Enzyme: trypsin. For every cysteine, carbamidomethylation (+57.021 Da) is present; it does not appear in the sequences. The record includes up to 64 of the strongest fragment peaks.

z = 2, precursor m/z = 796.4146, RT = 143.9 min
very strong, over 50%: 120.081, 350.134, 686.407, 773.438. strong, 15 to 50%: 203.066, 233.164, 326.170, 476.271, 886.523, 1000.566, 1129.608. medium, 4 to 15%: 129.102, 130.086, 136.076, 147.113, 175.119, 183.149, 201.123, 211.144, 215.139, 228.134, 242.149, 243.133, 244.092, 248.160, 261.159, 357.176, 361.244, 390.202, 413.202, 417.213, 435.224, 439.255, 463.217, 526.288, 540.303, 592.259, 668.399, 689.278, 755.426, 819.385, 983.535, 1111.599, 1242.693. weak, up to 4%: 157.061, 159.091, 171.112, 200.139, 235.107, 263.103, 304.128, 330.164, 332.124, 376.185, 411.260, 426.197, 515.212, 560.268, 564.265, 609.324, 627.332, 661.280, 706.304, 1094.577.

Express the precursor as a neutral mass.
The m/z less the proton mass (1.00728), all multiplied by 2, is 1590.815 Da.

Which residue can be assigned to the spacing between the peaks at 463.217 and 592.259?
For a gap of 129.042, the match is glutamate (E), with residue mass 129.043.

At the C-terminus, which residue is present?
That is lysine (K).

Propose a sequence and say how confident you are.
SDFLENLSPIDLTK (almost certain, 99%)

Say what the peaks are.
| m/z | ion |
|---|---|
| 147.113 | y1 |
| 248.160 | y2 |
| 361.244 | y3 |
| 476.271 | y4 |
| 686.407 | y6 |
| 773.438 | y7 |
| 886.523 | y8 |
| 1000.566 | y9 |
| 1129.608 | y10 |
| 1242.693 | y11 |
| 203.066 | b2 |
| 350.134 | b3 |
| 463.217 | b4 |
| 592.259 | b5 |
| 706.304 | b6 |
| 819.385 | b7 |
| 129.102 | y1-H2O |
| 130.086 | y1-NH3 |
| 668.399 | y6-H2O |
| 755.426 | y7-H2O |
| 983.535 | y9-NH3 |
| 1111.599 | y10-H2O |
| 332.124 | b3-H2O |
| 689.278 | b6-NH3 |
| 435.224 | a4 |
| 564.265 | a5 |
| 183.149 | internal PI-CO |
| 200.139 | internal NL-CO |
| 201.123 | internal LS |
| 211.144 | internal PI |
| 215.139 | internal LT |
| 228.134 | internal NL |
| 233.164 | internal FL-CO |
| 235.107 | internal DF-CO |
| 243.133 | internal LE |
| 244.092 | internal EN |
| 261.159 | internal FL |
| 263.103 | internal DF |
| 326.170 | internal PID |
| 330.164 | internal DLT |
| 357.176 | internal LEN |
| 376.185 | internal DFL |
| 390.202 | internal FLE |
| 411.260 | internal LSPI |
| 413.202 | internal SPID |
| 439.255 | internal PIDL |
| 540.303 | internal PIDLT |
| 120.081 | immonium F |

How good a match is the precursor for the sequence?
+0.3 ppm, based on a calculated m/z of 796.4143.

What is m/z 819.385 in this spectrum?
For m/z 819.385, the assignment is b7: the first 7 residues (SDFLENL), charge 1+.

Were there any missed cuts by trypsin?
No, none.

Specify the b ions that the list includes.
b2, b3, b4, b5, b6 and b7.